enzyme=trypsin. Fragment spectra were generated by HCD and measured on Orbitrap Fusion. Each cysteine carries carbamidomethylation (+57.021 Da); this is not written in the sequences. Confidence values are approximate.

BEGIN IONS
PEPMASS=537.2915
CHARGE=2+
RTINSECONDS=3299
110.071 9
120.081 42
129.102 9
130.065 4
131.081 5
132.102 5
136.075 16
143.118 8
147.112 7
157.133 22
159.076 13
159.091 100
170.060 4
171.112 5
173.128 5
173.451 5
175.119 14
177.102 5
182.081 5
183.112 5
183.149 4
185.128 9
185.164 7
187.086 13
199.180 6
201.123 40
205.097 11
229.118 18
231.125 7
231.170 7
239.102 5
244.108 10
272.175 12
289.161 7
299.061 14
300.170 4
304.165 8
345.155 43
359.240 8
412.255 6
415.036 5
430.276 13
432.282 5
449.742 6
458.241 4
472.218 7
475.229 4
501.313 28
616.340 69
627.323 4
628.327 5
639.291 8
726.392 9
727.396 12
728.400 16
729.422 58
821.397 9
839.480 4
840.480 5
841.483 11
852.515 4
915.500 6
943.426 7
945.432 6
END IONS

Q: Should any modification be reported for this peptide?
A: No.

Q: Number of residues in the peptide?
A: A total of 10 residues.

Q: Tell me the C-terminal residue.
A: Arginine, symbol R.

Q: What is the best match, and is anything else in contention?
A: TGWLDAAALR, 99%

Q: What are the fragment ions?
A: 175.119 -> y1, 359.240 -> y3, 430.276 -> y4, 501.313 -> y5, 616.340 -> y6, 729.422 -> y7, 915.500 -> y8, 159.076 -> b2, 345.155 -> b3, 458.241 -> b4, 449.742 -> y8-NH3++, 131.081 -> a2, 157.133 -> AL-CO internal, 185.128 -> AL internal, 201.123 -> LD-CO internal, 229.118 -> LD internal, 244.108 -> GW internal, 272.175 -> WL-CO internal, 300.170 -> WL internal, 472.218 -> GWLD internal, 159.091 -> imm(W)

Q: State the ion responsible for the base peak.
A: Assignment for m/z 159.091: imm(W), i.e. the immonium ion of tryptophan.